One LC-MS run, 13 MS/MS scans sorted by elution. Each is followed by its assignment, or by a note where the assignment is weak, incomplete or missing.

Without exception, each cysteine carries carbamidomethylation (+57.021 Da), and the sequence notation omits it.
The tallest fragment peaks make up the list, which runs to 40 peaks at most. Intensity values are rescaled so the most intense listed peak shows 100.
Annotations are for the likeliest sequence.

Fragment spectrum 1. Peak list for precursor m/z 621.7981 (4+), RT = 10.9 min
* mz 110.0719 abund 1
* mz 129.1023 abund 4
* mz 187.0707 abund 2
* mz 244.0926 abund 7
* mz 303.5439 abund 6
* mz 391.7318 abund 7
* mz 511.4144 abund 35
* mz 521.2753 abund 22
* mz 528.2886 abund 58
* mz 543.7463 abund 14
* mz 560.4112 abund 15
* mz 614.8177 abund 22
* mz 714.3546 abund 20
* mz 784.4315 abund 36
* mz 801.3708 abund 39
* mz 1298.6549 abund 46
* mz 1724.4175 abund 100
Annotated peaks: int GE (187.0707); int GEG (244.0926); y12²⁺ (521.2753); y6 (528.2886); y9 (784.4315); b9 (801.3708); y15 (1298.6549)
Leading candidate: GTKAEAGEGAADGAAADGAEGAKPAAGGR, uncertain
Precursor neutral mass: 2483.163 Da

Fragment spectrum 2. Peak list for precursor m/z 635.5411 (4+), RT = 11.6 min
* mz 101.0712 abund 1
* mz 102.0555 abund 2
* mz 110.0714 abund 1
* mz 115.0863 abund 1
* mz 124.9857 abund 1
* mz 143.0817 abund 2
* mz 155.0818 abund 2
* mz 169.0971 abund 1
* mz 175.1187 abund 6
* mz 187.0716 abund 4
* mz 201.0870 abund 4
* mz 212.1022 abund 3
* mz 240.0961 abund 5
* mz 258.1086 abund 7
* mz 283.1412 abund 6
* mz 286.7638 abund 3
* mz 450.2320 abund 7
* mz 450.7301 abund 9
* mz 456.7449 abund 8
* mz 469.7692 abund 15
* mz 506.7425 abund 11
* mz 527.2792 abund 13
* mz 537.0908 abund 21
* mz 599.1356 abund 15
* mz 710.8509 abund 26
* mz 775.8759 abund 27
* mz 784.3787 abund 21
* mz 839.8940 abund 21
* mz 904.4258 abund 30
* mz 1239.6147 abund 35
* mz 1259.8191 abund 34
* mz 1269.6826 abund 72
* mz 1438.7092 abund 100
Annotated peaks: a1 (102.0555); int AA-CO (115.0863); int AA (143.0817); y1 (175.1187); b2 (187.0716); int AE (201.0870); b3-H2O (240.0961); b3 (258.1086); y8²⁺ (469.7692); y9²⁺ (527.2792); y14-H2O²⁺ (710.8509); y15-NH3²⁺ (775.8759); y15²⁺ (784.3787); y16-H2O²⁺ (839.8940); y18-NH3²⁺ (904.4258); y11 (1239.6147); y14 (1438.7092)
Leading candidate: EGAAEGAEGAEEGAAGEDGARPPRER, probable
Theoretical neutral mass: 2538.1331 Da | Precursor neutral mass: 2538.135 Da

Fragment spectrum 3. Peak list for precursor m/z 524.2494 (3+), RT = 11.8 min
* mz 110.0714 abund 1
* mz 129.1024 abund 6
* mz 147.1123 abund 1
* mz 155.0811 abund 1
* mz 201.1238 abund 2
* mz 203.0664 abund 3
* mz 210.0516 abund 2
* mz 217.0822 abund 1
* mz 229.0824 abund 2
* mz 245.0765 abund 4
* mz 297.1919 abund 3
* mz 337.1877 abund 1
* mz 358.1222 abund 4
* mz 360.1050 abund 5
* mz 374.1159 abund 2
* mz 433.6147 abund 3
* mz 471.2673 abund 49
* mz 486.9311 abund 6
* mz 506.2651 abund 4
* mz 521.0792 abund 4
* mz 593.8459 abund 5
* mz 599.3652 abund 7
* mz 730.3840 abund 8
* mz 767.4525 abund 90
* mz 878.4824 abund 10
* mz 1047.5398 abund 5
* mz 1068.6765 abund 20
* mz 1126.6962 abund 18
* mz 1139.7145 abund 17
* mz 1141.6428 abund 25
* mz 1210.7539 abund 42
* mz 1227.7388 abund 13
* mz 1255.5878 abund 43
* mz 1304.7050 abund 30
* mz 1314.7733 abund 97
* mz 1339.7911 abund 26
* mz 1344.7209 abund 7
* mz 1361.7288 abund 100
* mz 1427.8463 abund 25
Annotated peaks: b2 (203.0664); int PAK (297.1919); int DED (360.1050); y5 (471.2673); y10²⁺ (506.2651); y6 (599.3652); y8 (767.4525); y9-H2O (878.4824); y12 (1255.5878)
Leading candidate: DSLDEDEPAKPAAGR, probable
Theoretical neutral mass: 1569.7271 Da | Precursor neutral mass: 1569.726 Da

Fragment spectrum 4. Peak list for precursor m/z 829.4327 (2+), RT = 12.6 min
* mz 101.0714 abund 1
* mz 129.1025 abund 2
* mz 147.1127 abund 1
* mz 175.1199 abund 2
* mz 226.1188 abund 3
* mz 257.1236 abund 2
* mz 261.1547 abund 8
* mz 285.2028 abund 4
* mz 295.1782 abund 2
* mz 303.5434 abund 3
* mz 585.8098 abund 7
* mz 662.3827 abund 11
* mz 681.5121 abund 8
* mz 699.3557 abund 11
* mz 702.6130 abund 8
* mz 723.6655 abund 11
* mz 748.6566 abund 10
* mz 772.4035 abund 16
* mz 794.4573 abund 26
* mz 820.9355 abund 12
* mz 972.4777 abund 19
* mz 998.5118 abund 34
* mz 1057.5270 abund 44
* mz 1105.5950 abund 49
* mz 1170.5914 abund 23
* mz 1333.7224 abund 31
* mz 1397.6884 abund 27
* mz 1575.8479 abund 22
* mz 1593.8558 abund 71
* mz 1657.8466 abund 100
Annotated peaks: y1-H2O (129.1025); y1 (147.1127); y2 (261.1547); b2 (285.2028); b12²⁺ (699.3557); b7 (794.4573); b10-CH4SO (1105.5950); precursor (1657.8466)
Leading candidate: KRPLSPDVM[+15.9949]EIDNK, probable
Theoretical neutral mass: 1656.8505 Da | Precursor neutral mass: 1656.851 Da

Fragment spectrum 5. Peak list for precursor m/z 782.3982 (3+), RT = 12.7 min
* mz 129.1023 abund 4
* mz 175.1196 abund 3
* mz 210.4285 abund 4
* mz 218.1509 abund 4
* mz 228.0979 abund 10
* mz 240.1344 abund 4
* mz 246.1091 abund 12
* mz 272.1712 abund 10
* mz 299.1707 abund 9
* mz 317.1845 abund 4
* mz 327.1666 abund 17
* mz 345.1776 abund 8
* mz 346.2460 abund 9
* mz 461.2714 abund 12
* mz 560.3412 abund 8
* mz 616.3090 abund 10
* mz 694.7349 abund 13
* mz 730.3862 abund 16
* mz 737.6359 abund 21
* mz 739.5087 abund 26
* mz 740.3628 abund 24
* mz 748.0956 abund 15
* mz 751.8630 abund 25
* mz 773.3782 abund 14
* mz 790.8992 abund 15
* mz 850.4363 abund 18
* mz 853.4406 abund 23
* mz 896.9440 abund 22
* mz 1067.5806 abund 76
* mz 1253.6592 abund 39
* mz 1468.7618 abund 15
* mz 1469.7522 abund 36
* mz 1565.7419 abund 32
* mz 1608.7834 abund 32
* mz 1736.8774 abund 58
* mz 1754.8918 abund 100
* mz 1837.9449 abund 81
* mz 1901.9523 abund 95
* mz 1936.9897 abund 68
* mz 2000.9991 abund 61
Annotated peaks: y1-H2O (129.1023); y2 (218.1509); b3-H2O (228.0979); b3 (246.1091); a4 (317.1845); b4-H2O (327.1666); b4 (345.1776); y3 (346.2460); y4 (461.2714); y5 (560.3412); y9 (1067.5806); y13 (1468.7618); y16-H2O (1736.8774); y16 (1754.8918); y17-CH4SO (1837.9449); y17 (1901.9523); y18 (2000.9991)
Leading candidate: SGTVVM[+15.9949]GTQSQSVHEQLVDKAK, probable
Theoretical neutral mass: 2344.1693 Da | Precursor neutral mass: 2344.173 Da

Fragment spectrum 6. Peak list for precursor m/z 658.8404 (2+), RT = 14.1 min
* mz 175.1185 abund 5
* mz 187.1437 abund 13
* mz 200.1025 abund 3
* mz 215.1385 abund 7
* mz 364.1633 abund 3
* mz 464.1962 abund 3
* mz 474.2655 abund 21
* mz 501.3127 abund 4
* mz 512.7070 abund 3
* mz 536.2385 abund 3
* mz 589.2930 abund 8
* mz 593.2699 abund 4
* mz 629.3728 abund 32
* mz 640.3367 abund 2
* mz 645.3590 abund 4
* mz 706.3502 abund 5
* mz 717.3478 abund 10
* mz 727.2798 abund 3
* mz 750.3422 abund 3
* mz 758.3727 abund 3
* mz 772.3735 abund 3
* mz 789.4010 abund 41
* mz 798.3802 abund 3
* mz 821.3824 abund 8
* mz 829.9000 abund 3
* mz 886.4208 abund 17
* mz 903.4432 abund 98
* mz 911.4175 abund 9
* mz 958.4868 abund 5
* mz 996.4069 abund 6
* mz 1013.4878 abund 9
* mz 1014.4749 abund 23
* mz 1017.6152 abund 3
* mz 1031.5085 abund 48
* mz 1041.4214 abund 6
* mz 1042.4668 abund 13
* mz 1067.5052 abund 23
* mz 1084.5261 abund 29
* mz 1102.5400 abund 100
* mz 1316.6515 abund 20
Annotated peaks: y1 (175.1185); a2 (187.1437); int AQ (200.1025); b2 (215.1385); y4 (501.3127); y6 (629.3728); y7-NH3 (772.3735); y7 (789.4010); y8-NH3 (886.4208); y8 (903.4432); y9-NH3 (1014.4749); y9 (1031.5085); y10 (1102.5400)
Leading candidate: TLAQNCGANVIR, secure
Theoretical neutral mass: 1315.6667 Da | Precursor neutral mass: 1315.666 Da

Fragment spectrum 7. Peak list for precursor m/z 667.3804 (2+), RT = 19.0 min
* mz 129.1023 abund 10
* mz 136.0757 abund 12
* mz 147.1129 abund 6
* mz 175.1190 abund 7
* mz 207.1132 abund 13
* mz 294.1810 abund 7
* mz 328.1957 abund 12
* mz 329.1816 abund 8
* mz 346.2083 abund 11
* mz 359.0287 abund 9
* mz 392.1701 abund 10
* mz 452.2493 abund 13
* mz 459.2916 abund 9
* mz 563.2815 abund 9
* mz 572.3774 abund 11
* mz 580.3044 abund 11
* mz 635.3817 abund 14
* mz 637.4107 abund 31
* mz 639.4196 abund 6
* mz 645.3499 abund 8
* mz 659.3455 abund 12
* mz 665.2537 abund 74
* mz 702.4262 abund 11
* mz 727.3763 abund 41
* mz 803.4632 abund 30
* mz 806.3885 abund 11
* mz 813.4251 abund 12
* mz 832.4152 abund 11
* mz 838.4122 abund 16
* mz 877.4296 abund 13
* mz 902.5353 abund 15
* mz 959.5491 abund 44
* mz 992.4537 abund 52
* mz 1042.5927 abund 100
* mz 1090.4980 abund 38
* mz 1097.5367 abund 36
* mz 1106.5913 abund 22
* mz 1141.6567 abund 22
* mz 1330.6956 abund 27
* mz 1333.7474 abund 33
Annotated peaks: y1 (175.1190); precursor-CH4SO²⁺ (635.3817); y6 (702.4262); y7 (803.4632); y8 (902.5353); y9 (959.5491); y10-CH4SO (1042.5927); y10 (1106.5913); y11-CH4SO (1141.6567); precursor (1333.7474)
Leading candidate: KVM[+15.9949]GVTTLDVVR, secure
Theoretical neutral mass: 1332.7435 Da | Precursor neutral mass: 1332.746 Da

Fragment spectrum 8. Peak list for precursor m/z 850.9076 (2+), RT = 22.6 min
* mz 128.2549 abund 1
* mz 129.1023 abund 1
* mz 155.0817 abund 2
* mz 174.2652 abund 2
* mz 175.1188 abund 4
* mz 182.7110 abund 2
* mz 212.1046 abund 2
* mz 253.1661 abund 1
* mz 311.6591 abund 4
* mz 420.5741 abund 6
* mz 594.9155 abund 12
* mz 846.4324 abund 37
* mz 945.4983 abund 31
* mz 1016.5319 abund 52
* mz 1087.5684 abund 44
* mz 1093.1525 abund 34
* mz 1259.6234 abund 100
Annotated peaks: b2 (155.0817); y1 (175.1188); y8 (846.4324); y9 (945.4983); y10 (1016.5319); y11 (1087.5684); y13 (1259.6234)
Leading candidate: GPTGEGDAAVAEDAALTR, probable
Theoretical neutral mass: 1699.8013 Da | Precursor neutral mass: 1699.801 Da

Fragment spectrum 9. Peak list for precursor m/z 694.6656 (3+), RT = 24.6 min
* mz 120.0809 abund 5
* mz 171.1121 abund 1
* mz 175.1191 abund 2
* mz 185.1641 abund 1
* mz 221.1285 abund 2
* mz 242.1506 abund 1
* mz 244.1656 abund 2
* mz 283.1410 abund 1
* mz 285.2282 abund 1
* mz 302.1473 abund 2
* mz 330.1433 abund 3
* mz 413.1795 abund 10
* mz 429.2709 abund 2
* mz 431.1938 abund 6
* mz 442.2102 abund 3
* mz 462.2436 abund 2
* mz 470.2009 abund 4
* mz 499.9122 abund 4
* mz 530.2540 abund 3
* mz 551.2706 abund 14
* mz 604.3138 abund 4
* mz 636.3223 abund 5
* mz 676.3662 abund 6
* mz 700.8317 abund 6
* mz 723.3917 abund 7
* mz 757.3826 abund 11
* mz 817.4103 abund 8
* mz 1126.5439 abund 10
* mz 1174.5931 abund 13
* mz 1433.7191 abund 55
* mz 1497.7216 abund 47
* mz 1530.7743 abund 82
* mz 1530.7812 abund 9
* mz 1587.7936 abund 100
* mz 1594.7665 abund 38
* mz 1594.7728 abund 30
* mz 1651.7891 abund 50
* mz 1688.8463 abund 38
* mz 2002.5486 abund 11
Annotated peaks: immonium F (120.0809); y1 (175.1191); a3 (302.1473); b3 (330.1433); b4-H2O (413.1795); b4 (431.1938); b5-H2O (470.2009); y5 (551.2706); y11-CH4SO²⁺ (604.3138); y11²⁺ (636.3223); y12²⁺ (700.8317); y7-CH4SO (723.3917); y15-H2O²⁺ (817.4103); y13-CH4SO (1433.7191); y13 (1497.7216); y14-CH4SO (1530.7743); y15-CH4SO (1587.7936); y14 (1594.7728); y15 (1651.7891); y16-CH4SO (1688.8463)
Leading candidate: [-17.0265]-QAFTGPPENVRDHVM[+15.9949]AASR, probable
Theoretical neutral mass: 2080.9749 Da | Precursor neutral mass: 2080.975 Da

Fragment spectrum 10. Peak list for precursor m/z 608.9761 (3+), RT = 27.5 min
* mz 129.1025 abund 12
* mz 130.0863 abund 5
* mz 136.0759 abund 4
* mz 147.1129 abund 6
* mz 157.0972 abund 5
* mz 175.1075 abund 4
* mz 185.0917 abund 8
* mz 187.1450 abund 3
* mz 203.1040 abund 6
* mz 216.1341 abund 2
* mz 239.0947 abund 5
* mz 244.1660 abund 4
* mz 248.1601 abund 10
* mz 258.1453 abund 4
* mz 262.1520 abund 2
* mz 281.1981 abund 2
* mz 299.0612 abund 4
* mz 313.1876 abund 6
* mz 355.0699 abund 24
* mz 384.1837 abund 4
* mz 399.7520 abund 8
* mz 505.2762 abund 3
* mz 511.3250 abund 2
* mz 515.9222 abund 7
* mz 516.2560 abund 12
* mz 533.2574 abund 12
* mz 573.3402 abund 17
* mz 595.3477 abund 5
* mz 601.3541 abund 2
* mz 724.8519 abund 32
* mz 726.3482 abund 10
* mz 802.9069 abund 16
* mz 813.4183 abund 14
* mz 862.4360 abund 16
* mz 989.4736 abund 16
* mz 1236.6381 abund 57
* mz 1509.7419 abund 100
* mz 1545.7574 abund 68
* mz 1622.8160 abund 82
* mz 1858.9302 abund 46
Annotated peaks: y1-H2O (129.1025); y1-NH3 (130.0863); y1 (147.1129); a2 (175.1075); b2-H2O (185.0917); b2 (203.1040); y2 (248.1601); y14-H2O²⁺ (802.9069); y15²⁺ (862.4360); y10 (1236.6381); y13 (1509.7419); y14 (1622.8160)
Leading candidate: TTLGTDPERFCTVVTK, probable
Theoretical neutral mass: 1823.9087 Da | Precursor neutral mass: 1823.906 Da

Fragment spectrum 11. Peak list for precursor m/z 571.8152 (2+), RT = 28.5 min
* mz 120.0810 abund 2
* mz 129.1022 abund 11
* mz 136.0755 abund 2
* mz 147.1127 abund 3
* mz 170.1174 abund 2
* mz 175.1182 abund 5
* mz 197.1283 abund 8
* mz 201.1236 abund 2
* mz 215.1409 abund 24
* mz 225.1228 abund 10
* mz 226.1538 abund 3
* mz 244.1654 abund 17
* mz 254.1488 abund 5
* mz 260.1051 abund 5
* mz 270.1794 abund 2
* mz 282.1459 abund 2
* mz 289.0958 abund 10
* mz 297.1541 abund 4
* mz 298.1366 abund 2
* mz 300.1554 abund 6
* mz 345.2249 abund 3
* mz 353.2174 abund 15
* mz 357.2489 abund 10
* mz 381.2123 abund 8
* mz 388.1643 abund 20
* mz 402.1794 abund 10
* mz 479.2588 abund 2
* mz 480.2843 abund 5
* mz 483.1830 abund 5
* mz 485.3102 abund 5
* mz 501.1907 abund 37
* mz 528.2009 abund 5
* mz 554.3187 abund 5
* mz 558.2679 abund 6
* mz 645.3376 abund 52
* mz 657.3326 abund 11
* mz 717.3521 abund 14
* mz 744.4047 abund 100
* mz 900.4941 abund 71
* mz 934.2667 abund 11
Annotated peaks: y1-H2O (129.1022); y1 (147.1127); a2 (215.1409); b2-H2O (225.1228); y2-H2O (226.1538); y2 (244.1654); int VC (260.1051); int LGV (270.1794); b3-H2O (282.1459); int CQ (289.0958); b3 (300.1554); y3 (357.2489); b4-H2O (381.2123); int VCQ (388.1643); int CQL (402.1794); b5-H2O (480.2843); y4 (485.3102); y5 (645.3376); y6 (744.4047); y8 (900.4941)
Leading candidate: ELGVVCQLPK, secure
Theoretical neutral mass: 1141.6165 Da | Precursor neutral mass: 1141.616 Da

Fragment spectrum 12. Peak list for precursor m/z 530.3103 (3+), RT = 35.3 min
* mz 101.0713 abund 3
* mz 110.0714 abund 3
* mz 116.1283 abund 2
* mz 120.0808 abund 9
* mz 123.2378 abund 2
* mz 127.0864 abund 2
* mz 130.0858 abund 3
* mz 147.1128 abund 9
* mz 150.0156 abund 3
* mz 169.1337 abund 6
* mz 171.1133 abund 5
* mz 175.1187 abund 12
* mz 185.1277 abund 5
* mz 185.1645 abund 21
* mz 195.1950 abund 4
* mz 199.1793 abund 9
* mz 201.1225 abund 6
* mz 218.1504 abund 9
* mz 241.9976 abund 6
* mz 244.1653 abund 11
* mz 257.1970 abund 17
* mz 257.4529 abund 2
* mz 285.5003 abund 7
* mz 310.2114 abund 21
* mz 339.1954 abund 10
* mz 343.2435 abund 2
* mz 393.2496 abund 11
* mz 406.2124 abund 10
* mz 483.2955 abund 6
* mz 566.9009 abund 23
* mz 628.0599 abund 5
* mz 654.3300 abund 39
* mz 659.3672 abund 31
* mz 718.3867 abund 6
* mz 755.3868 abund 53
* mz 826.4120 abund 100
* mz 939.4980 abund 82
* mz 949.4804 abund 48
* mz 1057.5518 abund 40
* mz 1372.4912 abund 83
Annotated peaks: immonium Q (101.0713); immonium H (110.0714); y1 (175.1187); int LA (185.1277); a2 (185.1645); int PVL (310.2114); y6 (654.3300); y7 (755.3868); y8 (826.4120); y9 (939.4980)
Leading candidate: VLQPVLLATSASHPR, probable
Theoretical neutral mass: 1587.9097 Da | Precursor neutral mass: 1587.909 Da

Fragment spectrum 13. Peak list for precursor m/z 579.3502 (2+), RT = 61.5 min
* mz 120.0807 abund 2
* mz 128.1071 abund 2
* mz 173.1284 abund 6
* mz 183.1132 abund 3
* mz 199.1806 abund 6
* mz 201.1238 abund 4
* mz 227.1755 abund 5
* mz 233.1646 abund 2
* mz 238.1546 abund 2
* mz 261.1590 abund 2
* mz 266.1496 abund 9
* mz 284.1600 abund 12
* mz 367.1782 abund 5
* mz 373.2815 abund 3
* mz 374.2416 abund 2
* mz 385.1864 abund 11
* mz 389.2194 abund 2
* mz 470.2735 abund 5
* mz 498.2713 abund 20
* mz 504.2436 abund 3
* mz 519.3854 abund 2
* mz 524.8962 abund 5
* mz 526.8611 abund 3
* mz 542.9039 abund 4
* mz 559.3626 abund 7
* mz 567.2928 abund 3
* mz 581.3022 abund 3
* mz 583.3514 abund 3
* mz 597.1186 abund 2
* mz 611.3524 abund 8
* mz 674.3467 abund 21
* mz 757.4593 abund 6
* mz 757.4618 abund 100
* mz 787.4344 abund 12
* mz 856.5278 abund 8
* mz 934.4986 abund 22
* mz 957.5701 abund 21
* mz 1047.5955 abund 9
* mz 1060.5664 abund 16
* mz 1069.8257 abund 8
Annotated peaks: a2 (173.1284); b2-H2O (183.1132); int LL-CO (199.1806); b2 (201.1238); int LL (227.1755); b3-H2O (284.1600); int PTW-H2O (367.1782); y3 (373.2815); int PTW (385.1864); int PTWL (498.2713); y4 (559.3626); int PTWLL (611.3524); y6 (757.4618); y7 (856.5278); y8 (957.5701)
Leading candidate: VTTVPTWLLK, secure
Theoretical neutral mass: 1156.6856 Da | Precursor neutral mass: 1156.686 Da

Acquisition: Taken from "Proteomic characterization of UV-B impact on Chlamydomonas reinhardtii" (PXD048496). The specimen is from Chlamydomonas reinhardtii. Sample conditions: material: cells, membrane-enriched pellet; treatment: control (UV-B blocked); time: 16 h; medium: High Salt Medium. Peptides were generated by digestion with trypsin. MS instrument: Q Exactive HF.